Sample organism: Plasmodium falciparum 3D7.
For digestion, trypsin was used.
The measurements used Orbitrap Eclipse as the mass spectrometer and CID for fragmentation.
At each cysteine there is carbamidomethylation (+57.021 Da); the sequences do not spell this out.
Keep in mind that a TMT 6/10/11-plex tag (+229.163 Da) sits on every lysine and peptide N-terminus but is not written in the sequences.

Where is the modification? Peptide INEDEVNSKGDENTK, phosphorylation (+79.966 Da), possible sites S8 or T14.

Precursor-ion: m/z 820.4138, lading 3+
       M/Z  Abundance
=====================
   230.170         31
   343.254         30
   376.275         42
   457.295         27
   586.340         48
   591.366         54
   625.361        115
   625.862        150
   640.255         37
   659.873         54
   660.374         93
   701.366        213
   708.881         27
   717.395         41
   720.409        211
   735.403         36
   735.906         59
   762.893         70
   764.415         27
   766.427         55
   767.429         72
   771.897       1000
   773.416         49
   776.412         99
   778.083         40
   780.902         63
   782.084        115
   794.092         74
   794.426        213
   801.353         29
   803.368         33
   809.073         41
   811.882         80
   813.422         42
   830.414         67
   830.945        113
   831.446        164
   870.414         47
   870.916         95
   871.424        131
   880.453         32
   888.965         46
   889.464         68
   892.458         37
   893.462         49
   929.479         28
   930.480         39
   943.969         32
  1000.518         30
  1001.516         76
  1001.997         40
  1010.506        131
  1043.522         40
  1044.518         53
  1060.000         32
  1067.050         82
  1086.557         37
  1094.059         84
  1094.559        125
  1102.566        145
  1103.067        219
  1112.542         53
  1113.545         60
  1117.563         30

Putting the modification on S8 matches y3 at 591.366, y7 2+ at 625.361 and y4 at 720.409; putting it on T14 does not. INEDEVNS(ph)KGDENTK, modified at S8.

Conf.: 99%
Peak identities: [(701.366, "b4"), (720.409, "y4"), (831.446, "y11-H3PO4 2+ iso1"), (625.862, "y7 2+ iso1"), (871.424, "y11-NH3 2+"), (625.361, "y7 2+"), (830.945, "y11-H3PO4 2+"), (870.916, "b11 2+ iso1"), (830.414, "b5"), (1113.545, "b8-H3PO4 iso1"), (735.906, "b9-H3PO4 2+ iso1"), (766.427, "y10-H3PO4 2+"), (659.873, "y8-H3PO4 2+"), (591.366, "y3"), (1112.542, "b8-H3PO4"), (586.340, "b3"), (870.414, "b11 2+"), (376.275, "y1"), (1043.522, "b7"), (892.458, "y6"), (735.403, "b9-H3PO4 2+"), (230.170, "cleaved tag"), (343.254, "b1"), (929.479, "b6"), (457.295, "b2")]